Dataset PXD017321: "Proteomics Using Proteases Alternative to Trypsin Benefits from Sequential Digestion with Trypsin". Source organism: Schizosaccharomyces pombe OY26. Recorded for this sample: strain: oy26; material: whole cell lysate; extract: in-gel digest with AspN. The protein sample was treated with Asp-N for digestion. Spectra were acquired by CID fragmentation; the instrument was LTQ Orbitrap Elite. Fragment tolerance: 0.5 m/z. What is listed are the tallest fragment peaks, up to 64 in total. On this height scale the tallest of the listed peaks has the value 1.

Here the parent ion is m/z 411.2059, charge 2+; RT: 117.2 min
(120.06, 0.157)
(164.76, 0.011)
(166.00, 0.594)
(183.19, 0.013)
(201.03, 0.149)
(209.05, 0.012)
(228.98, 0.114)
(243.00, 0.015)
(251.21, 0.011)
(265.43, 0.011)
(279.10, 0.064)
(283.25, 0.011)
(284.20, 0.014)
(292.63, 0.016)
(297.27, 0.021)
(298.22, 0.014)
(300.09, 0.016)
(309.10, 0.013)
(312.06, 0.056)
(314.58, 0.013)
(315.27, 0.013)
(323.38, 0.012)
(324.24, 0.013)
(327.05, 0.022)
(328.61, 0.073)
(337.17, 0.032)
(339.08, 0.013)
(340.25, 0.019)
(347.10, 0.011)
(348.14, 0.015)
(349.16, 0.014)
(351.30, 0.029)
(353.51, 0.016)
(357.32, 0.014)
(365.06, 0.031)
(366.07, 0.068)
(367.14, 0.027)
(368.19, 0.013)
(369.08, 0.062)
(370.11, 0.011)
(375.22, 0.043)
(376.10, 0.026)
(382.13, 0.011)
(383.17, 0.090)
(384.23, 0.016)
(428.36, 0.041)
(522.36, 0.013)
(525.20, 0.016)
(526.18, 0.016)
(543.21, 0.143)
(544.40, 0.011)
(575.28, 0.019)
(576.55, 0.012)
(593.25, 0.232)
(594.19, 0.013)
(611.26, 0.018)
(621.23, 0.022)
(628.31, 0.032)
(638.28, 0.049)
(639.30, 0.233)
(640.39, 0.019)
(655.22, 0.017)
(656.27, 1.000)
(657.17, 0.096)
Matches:
1. DIANELF - 90%
Monoisotopic mass: 820.3967 Da; Share of listed intensity explained: 72%; Species: Schizosaccharomyces pombe; Stretches of unproven order: D1-I2, A3-E5
Peak assignments:
immonium F 120.06
y1 166.00
a2 201.03
b2 228.98
y2 279.10
b5 543.21
b5+i 544.40
y5 593.25
y5+i 594.19
a6 628.31
b6-18 638.28
b6-17 639.30
b6-17+i 640.39
b6 656.27
b6+i 657.17